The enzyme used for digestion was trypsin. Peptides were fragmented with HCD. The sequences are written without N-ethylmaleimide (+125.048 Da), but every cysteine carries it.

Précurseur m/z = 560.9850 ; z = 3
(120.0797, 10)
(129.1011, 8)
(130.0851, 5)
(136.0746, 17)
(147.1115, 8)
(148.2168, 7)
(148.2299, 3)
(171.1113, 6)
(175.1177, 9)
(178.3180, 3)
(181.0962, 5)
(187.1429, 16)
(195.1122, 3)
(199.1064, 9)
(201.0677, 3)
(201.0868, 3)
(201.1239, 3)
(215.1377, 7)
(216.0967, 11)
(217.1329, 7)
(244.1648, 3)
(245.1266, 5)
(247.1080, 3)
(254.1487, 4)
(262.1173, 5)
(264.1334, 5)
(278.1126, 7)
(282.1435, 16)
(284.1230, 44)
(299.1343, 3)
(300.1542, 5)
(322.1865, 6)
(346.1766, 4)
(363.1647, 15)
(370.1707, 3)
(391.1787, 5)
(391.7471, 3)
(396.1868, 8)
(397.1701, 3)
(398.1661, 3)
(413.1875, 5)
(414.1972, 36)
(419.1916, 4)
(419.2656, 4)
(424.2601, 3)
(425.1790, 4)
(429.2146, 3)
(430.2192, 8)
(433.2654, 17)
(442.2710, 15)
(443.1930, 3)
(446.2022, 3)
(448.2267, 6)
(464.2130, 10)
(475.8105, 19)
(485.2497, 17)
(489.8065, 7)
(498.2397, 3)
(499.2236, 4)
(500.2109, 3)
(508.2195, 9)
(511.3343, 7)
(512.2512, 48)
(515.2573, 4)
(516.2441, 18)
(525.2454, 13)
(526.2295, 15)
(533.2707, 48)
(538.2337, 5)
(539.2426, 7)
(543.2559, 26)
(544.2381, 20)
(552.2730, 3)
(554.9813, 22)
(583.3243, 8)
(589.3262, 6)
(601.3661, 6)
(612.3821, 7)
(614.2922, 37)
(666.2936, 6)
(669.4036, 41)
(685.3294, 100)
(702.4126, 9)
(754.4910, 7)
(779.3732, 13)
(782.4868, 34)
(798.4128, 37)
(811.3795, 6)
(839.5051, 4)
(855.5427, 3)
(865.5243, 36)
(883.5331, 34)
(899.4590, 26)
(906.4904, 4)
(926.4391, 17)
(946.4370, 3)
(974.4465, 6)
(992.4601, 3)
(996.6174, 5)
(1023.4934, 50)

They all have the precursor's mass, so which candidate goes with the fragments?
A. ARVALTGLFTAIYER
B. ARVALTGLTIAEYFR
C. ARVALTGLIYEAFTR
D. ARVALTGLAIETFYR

B.

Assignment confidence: 99%
Peak assignments:
- y1, 175.1177
- y2, 322.1865
- y3, 485.2497
- y4, 614.2922
- y5, 685.3294
- y6, 798.4128
- y7, 899.4590
- b5, 511.3343
- b6, 612.3821
- b7, 669.4036
- b8, 782.4868
- b8^2, 391.7471
- b9, 883.5331
- b9^2, 442.2710
- b10, 996.6174
- y4-NH3^2, 299.1343
- b9-H2O, 865.5243
- b9-H2O^2, 433.2654
- b10-H2O^2, 489.8065
- a8, 754.4910
- a9, 855.5427
- parent-H2O^3, 554.9813
- internal-VA, 171.1113
- internal-LT-CO, 187.1429
- internal-AE, 201.0868
- internal-LT, 215.1377
- immonium F, 120.0797
- immonium Y, 136.0746